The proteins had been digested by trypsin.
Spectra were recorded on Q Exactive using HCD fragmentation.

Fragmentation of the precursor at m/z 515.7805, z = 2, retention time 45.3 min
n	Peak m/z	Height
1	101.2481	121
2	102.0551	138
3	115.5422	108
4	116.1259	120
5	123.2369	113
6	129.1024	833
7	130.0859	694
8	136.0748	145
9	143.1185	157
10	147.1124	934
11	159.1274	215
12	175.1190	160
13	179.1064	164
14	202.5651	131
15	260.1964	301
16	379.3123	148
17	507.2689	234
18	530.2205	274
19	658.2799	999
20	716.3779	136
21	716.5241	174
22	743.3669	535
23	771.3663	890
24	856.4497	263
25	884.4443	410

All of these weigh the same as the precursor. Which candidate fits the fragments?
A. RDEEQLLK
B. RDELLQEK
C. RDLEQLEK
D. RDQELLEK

A, peptide RDEEQLLK.

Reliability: high
What each peak is:
- immonium E, 102.0551
- y_1-H2O, 129.1024
- y_1-NH3, 130.0859
- y_1, 147.1124
- y_2, 260.1964
- p-NH3²⁺, 507.2689
- b_4, 530.2205
- b_5, 658.2799
- a_6, 743.3669
- b_6, 771.3663
- y_7-H2O, 856.4497
- b_7, 884.4443